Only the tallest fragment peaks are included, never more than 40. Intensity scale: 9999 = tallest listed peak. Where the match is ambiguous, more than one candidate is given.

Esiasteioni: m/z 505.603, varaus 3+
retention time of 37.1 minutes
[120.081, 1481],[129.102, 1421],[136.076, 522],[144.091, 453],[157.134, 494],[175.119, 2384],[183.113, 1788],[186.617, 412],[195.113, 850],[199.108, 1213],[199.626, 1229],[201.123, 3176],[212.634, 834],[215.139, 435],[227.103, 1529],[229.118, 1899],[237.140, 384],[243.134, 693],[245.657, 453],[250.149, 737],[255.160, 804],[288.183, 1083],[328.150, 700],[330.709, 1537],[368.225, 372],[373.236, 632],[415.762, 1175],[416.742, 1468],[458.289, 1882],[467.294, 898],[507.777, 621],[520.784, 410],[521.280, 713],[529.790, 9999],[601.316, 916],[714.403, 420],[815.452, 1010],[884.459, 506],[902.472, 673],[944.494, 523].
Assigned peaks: y1 = 175.119; y6(2+) = 416.742; y8(2+) = 529.790; b2 = 229.118; y4-NH3 = 601.316; y5-NH3 = 714.403; y6-NH3 = 815.452; y7-NH3 = 944.494; y8-H2O(2+) = 520.784; y8-NH3(2+) = 521.280; a2 = 201.123; int PE-CO = 199.108; int TI = 215.139; int PE = 227.103; int PET = 328.150
Peptide: LDIDPETITWRR
Chance of being right: 90%
PTMs: none | Elemental formula: C67H107N19O21 | Calculated monoisotopic mass: 1513.7889 Da | Cleavages seen: 4 of 11 | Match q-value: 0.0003 | Measured neutral mass: 1513.787 Da | Order not fixed by the main ion series: L1-D2, I3-D4, P5-E6, T7-R11

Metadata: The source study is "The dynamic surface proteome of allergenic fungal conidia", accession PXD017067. The peptides result from digestion with trypsin. Measurements were performed with Q Exactive as the instrument.